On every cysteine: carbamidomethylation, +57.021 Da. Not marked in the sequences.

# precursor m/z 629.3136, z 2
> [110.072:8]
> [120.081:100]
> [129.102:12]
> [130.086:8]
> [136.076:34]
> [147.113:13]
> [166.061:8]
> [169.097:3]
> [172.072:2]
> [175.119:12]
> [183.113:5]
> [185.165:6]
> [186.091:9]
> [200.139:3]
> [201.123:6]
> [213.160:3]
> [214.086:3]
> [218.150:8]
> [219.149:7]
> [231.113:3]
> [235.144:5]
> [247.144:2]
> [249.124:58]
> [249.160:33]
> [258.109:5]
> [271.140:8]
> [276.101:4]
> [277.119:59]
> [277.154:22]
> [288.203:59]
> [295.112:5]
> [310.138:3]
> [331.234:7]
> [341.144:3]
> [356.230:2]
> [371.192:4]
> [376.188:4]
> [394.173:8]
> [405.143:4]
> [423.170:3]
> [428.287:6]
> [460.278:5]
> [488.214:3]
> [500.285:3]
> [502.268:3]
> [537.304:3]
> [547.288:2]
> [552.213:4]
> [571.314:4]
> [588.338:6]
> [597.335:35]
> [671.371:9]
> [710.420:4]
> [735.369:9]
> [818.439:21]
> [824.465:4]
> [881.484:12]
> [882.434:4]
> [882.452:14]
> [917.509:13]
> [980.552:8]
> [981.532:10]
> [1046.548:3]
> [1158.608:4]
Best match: FEVFM(+15.99)QELAK 99%
Formula: C58H88N12O17S
Theoretical neutral mass: 1256.6111 Da
Mass error: +1.2 ppm
Matched intensity: 50%
Backbone bonds with an ion: 8 of 9
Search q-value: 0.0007
Residues the ladder does not order: F1-E2
Peak annotations: 147.113 y(1)+ +K; 218.150 y(2)+ +A; 331.234 y(3)+ +L; 460.278 y(4)+ +E; 588.338 y(5)+ +Q; 735.369 y(6)+ +M(+15.99); 882.434 y(7)+ +F; 277.119 b(2)+ +FE; 376.188 b(3)+ +V; 129.102 y(1)-H2O+; 130.086 y(1)-NH3+; 200.139 y(2)-H2O+; 201.123 y(2)-NH3+; 571.314 y(5)-NH3+; 671.371 y(6)-CH4SO+; 818.439 y(7)-CH4SO+; 917.509 y(8)-CH4SO+; 1046.548 y(9)-CH4SO+; 249.124 a(2)+; 371.192 internal QEL; 405.143 internal M(+15.99)QE; 423.170 internal FM(+15.99)Q; 552.213 internal FM(+15.99)QE; 120.081 immonium F

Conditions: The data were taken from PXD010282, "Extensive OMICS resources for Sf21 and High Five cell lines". The study's record names Spodoptera frugiperda and Trichoplusia ni. The proteins underwent trypsin digestion. The peak lists were processed by MaxQuant, which moves fragments of known charge to their 1+ m/z.